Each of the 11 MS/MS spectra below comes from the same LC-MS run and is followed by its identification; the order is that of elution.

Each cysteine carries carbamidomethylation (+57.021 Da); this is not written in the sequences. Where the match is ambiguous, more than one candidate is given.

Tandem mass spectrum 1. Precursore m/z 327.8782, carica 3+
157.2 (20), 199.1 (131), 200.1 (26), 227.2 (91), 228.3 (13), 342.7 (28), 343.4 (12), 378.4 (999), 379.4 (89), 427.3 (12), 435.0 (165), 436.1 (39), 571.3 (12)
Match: LLAINRPGK
Reliability: 0.99
Not ruled out: none
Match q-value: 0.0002 | Order not fixed by the main ion series: N5-K9
Matched peaks: 199.1 (a_2); 227.2 (b_2); 342.7 (y_6++); 378.4 (y_7++); 435.0 (y_8++); 571.3 (y_5)

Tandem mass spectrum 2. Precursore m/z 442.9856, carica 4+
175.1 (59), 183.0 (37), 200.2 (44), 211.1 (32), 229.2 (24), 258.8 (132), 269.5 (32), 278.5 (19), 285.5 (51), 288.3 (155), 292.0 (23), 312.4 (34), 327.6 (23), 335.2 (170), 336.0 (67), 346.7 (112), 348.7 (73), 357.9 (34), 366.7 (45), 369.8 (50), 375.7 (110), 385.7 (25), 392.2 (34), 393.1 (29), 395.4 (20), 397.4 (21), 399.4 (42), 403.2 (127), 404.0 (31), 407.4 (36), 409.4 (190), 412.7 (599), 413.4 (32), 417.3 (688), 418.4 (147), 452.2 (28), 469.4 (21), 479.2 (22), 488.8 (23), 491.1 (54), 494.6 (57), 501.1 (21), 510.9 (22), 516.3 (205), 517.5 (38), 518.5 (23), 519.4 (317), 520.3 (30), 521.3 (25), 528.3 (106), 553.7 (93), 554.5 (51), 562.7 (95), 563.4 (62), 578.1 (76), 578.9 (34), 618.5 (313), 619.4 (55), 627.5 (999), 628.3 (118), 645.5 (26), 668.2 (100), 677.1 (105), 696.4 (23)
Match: RTHRGPQFGSEVELR
Reliability: 0.99
Not ruled out: none
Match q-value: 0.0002 | Order not fixed by the main ion series: R1-G9
Matched peaks: 175.1 (y_1); 258.8 (y_4++); 288.3 (y_2); 346.7 (b_9+++); 375.7 (b_10+++); 417.3 (y_3); 418.4 (y_3 isotope); 516.3 (y_4); 517.5 (y_4 isotope); 519.4 (b_9++); 553.7 (b_10-H2O++); 562.7 (b_10++); 618.5 (b_11-H2O++); 627.5 (b_11++); 645.5 (y_5); 668.2 (b_12-H2O++); 677.1 (b_12++)

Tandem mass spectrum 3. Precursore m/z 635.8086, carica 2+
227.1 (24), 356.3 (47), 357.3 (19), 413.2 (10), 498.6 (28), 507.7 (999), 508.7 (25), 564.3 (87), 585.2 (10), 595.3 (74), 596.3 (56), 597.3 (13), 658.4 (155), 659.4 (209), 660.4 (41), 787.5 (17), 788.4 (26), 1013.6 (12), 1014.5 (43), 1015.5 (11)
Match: GSLPEEPPAM(ox)AR
Reliability: 0.90
Not ruled out: none
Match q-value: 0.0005 | Order not fixed by the main ion series: G1-S2, L3-E6, P7-R12
Matched peaks: 564.3 (y_10++); 595.3 (b_6-H2O); 658.4 (y_6)

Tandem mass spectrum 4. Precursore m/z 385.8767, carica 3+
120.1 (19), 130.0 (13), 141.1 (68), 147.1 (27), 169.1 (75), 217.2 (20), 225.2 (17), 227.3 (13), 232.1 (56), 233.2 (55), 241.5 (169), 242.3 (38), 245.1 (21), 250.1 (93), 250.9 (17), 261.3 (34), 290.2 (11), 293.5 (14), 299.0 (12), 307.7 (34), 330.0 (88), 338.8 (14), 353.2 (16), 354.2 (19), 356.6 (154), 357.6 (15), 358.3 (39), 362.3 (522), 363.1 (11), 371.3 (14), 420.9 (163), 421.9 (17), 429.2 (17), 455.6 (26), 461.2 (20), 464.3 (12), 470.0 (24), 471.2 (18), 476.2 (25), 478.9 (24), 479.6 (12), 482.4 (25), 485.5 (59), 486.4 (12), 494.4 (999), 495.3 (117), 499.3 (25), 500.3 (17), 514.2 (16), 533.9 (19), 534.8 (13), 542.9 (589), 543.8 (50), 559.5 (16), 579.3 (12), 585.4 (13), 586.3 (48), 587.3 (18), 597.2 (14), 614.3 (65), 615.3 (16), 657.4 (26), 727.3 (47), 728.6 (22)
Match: APFILDQSHK
Reliability: 0.99
Not ruled out: none
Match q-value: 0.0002 | Order not fixed by the main ion series: Q7-H9
Matched peaks: 141.1 (a_2); 147.1 (y_1); 169.1 (b_2); 250.1 (y_4++); 307.7 (y_5++); 330.0 (y_8+++); 356.6 (y_9-H2O+++ or y_9-NH3+++); 362.3 (y_9+++); 420.9 (y_7++); 494.4 (y_8++); 499.3 (y_4); 542.9 (y_9++); 614.3 (y_5); 615.3 (y_5 isotope); 657.4 (b_6); 727.3 (y_6)

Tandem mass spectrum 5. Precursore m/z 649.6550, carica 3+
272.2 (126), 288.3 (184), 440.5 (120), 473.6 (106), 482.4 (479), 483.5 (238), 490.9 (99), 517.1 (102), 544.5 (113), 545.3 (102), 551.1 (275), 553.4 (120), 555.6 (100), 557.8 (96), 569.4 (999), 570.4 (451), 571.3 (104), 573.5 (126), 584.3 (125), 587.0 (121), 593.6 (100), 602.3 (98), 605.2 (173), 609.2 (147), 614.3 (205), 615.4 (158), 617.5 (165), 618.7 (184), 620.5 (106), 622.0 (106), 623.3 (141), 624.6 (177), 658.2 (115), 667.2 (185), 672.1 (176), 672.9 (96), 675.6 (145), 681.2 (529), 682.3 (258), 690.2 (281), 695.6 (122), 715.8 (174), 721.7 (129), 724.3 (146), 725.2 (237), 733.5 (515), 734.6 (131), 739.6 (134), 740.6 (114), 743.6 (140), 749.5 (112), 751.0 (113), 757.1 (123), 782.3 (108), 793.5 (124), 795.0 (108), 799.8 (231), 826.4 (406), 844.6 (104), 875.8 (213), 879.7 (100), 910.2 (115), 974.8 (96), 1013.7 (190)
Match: KVEDTTCDTGTGISPLPR
Reliability: 0.90
Not ruled out: none
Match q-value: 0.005 | Order not fixed by the main ion series: V2-T11, G12-I13, P15-L16, P17-R18
Matched peaks: 272.2 (y_2); 482.4 (y_4); 569.4 (y_5); 570.4 (y_5 isotope); 681.2 (b_13-H2O++ or b_13-NH3++); 690.2 (b_13++); 733.5 (b_14++); 739.6 (y_7); 910.2 (y_17++)

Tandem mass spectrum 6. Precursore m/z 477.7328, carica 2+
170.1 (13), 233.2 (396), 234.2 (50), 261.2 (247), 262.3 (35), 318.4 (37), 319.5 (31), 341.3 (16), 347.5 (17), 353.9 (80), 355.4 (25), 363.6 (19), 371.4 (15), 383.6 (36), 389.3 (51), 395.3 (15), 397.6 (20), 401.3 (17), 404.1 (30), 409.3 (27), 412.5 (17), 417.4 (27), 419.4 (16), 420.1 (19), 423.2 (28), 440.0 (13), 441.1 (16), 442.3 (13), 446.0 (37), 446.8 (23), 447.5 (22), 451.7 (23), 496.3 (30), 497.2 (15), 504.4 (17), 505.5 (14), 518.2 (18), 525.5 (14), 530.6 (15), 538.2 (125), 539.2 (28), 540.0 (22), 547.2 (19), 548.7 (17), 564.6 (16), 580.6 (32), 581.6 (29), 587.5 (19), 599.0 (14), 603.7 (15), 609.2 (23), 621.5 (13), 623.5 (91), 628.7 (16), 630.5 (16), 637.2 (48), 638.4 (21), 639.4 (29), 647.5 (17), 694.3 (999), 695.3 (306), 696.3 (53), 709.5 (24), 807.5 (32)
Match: FLGVDM(ox)EK
Reliability: 0.95
Not ruled out: none
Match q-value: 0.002 | Order not fixed by the main ion series: M6-K8
Matched peaks: 233.2 (a_2); 261.2 (b_2); 389.3 (a_4); 417.4 (b_4); 423.2 (y_3); 538.2 (y_4); 539.2 (y_4 isotope); 637.2 (y_5); 638.4 (y_5 isotope); 694.3 (y_6); 695.3 (y_6 isotope); 807.5 (y_7)

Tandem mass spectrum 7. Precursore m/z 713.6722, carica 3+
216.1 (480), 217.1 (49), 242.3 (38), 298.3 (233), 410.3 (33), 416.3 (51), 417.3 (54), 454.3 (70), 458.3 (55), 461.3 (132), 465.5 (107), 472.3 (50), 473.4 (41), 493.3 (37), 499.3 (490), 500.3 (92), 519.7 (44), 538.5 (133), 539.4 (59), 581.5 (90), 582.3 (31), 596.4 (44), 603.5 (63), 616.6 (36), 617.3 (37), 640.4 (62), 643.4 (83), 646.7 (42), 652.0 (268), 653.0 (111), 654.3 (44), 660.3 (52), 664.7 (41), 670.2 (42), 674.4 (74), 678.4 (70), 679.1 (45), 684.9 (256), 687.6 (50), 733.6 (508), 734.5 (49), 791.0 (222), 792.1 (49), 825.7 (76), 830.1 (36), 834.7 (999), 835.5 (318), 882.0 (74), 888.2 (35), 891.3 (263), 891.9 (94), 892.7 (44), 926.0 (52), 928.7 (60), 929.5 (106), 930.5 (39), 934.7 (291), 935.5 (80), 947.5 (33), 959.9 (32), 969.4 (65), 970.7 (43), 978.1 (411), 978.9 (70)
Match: SPSSLSDYPEFPKQDGSAAR
Reliability: 0.99
Not ruled out: none
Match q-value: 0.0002 | Order not fixed by the main ion series: E10-F11, P12-D15, G16-A18, A19-R20
Matched peaks: 454.3 (b_5-H2O); 461.3 (y_5); 465.5 (y_9++); 472.3 (b_5); 603.5 (y_11++); 652.0 (y_12++); 674.4 (b_7); 684.9 (y_19+++); 733.6 (y_13++); 791.0 (y_14++); 834.7 (y_15++); 891.3 (y_16++); 929.5 (y_9); 930.5 (y_9 isotope); 934.7 (y_17++ or b_9); 947.5 (b_18++); 978.1 (y_18++)

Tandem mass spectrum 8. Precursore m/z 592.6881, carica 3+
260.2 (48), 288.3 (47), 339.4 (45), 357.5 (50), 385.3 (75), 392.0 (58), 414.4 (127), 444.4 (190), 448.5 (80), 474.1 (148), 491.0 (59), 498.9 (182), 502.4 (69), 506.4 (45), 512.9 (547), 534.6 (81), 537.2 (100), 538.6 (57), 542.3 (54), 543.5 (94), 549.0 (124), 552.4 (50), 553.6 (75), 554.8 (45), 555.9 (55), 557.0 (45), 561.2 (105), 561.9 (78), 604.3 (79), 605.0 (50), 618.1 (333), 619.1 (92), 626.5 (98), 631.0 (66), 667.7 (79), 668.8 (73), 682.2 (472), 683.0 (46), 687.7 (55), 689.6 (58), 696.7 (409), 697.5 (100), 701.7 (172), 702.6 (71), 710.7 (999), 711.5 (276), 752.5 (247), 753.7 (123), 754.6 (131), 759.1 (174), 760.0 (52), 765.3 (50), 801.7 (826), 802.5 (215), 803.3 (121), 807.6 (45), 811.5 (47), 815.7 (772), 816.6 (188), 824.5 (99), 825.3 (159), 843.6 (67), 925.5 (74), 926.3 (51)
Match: LRDIQRLEPLQGPLK
Reliability: 0.99
Not ruled out: none
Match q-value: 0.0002 | Order not fixed by the main ion series: L1-D3, I4-Q5, R6-L7
Matched peaks: 260.2 (y_2); 385.3 (b_3); 414.4 (y_4); 448.5 (b_7++); 474.1 (b_12+++); 512.9 (b_8++); 542.3 (y_5); 561.2 (b_9++); 618.1 (b_10++); 626.5 (b_5); 682.2 (b_11++); 696.7 (y_12++); 710.7 (b_12++); 752.5 (y_7); 759.1 (b_13++); 815.7 (b_14++)

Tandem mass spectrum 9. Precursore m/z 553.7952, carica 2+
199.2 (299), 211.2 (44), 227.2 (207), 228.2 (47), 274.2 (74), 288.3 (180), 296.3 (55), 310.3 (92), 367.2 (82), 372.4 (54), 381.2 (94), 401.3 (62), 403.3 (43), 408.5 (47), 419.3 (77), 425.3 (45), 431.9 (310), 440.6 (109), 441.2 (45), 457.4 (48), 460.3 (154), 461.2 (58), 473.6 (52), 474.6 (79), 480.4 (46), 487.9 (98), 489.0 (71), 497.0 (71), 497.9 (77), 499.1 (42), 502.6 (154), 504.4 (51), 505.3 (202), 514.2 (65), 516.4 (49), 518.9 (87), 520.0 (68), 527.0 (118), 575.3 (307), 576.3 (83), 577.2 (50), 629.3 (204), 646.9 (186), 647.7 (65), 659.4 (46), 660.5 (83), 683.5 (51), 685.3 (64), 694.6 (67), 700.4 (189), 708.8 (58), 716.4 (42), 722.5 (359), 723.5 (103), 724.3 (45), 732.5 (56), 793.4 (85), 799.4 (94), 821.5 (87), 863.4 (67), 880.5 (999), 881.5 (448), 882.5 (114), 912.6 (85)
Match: LLSAFDGEVR
Reliability: 0.99
Not ruled out: none
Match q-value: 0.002 | Order not fixed by the main ion series: V9-R10
Matched peaks: 199.2 (a_2); 227.2 (b_2); 274.2 (y_2); 288.3 (y_5++); 296.3 (b_3-H2O); 367.2 (b_4-H2O); 403.3 (y_3); 431.9 (y_8-H2O++); 460.3 (y_4); 461.2 (y_4 isotope); 504.4 (a_5); 575.3 (y_5); 576.3 (y_5 isotope); 629.3 (b_6-H2O); 722.5 (y_6); 723.5 (y_6 isotope); 793.4 (y_7); 863.4 (y_8-NH3); 880.5 (y_8); 881.5 (y_8 isotope)

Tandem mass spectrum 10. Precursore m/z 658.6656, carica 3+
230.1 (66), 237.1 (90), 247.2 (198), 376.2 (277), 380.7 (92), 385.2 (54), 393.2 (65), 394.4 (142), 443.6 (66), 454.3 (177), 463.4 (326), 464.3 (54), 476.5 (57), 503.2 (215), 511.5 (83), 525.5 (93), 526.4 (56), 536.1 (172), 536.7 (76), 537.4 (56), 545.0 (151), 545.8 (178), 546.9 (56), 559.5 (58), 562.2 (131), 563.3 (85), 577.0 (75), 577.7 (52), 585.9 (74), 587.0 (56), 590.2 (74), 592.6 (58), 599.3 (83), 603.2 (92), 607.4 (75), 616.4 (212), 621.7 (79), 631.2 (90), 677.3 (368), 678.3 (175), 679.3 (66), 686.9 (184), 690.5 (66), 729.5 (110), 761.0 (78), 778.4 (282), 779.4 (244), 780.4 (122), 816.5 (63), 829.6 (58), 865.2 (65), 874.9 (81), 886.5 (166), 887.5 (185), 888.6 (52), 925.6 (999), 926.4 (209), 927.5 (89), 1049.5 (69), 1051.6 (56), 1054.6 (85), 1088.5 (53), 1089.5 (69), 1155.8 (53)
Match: VEKFVSPVYFTDCNLR
Reliability: 0.99
Not ruled out: none
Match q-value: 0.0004 | Order not fixed by the main ion series: V1-V5, C13-R16
Matched peaks: 394.4 (b_7++); 463.4 (y_7++); 525.5 (b_9++); 545.0 (y_8++); 562.2 (y_4); 599.3 (b_10++); 603.2 (b_5); 677.3 (y_5); 678.3 (y_5 isotope); 690.5 (b_6); 778.4 (y_6); 886.5 (b_8); 925.6 (y_7); 926.4 (y_7 isotope); 1049.5 (b_9); 1088.5 (y_8)

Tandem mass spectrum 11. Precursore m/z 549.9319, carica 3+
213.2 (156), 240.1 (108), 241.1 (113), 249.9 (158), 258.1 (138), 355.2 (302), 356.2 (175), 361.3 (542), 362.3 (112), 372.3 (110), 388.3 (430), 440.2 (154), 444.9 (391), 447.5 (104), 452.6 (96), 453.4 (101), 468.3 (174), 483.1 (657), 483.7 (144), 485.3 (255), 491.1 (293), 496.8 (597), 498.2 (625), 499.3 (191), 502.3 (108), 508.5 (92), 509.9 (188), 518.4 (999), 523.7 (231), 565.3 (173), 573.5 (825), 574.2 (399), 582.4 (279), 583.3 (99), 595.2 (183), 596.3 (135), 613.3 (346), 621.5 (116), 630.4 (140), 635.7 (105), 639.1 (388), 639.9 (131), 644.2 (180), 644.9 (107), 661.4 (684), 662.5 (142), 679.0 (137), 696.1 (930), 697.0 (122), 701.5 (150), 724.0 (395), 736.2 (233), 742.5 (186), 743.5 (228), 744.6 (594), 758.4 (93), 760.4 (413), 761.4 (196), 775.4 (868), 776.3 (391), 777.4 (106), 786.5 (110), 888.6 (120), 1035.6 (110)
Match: CPNLQFINYHWR
Reliability: 0.99
Not ruled out: none
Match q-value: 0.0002 | Order not fixed by the main ion series: W11-R12
Matched peaks: 249.9 (y_3++); 258.1 (b_2); 361.3 (y_2); 362.3 (y_2 isotope); 388.3 (y_5++); 444.9 (y_6++); 468.3 (b_4-NH3); 485.3 (b_4); 496.8 (y_11+++); 498.2 (y_3); 499.3 (y_3 isotope); 518.4 (y_7++); 582.4 (y_8++); 613.3 (b_5); 639.1 (y_9++); 661.4 (y_4); 662.5 (y_4 isotope); 696.1 (y_10++); 744.6 (y_11++); 758.4 (y_5-NH3); 760.4 (b_6); 761.4 (b_6 isotope); 775.4 (y_5); 776.3 (y_5 isotope); 888.6 (y_6); 1035.6 (y_7)

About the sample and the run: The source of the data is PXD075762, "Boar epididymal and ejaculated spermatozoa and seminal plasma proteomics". This sample is of Sus scrofa domesticus origin. The study characterises the proteomes of boar epididymal spermatozoa, ejaculated spermatozoa and seminal plasma to identify seminal plasma proteins bound to ejaculated sperm. Pooled samples from several boars were separated by SDS-PAGE into 20 gel bands each, and each band was analysed by nanoLC-MS/MS, in technical triplicate for the sperm samples. Experimental condition: strain: Pietrain; material: ejaculated spermatozoa; health: mature fertile; fraction: gel band 3; extract: SDS extraction, SDS-PAGE in-gel tryptic digest. Digestion was done with trypsin. The spectra come from LTQ Orbitrap Velos, and fragmentation was by CID. The fragment scans are low resolution (about ±0.5 m/z).